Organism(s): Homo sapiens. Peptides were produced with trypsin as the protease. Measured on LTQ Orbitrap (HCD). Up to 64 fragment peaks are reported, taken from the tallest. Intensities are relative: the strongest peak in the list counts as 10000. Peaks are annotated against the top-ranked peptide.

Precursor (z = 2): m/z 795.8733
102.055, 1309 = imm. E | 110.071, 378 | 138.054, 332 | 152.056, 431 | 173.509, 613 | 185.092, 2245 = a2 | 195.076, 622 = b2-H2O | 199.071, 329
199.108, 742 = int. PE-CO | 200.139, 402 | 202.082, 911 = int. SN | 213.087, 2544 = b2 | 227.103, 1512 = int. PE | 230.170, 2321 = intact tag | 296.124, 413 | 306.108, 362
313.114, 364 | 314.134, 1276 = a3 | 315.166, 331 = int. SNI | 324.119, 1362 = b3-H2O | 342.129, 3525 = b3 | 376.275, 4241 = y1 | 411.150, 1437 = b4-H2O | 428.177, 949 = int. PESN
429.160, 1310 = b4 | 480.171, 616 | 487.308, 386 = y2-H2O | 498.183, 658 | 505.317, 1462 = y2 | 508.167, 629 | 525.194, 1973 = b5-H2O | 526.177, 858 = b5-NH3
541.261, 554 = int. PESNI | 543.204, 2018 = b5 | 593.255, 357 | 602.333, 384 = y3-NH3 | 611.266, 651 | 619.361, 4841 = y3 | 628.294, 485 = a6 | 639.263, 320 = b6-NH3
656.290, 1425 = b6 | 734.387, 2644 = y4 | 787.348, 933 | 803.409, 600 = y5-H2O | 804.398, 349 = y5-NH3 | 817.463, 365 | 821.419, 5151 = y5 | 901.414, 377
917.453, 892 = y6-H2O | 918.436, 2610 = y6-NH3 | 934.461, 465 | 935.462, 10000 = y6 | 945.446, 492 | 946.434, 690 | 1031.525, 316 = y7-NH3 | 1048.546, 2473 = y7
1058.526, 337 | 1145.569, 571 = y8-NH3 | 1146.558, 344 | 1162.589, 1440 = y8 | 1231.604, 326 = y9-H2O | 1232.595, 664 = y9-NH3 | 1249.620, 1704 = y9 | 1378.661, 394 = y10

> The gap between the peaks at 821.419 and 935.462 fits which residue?
For a gap of 114.043, the match is asparagine (N), with residue mass 114.043.

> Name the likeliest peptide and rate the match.
DPESNINSDNEK[TMT6plex]
Estimated confidence: firm, 99%
Also possible: -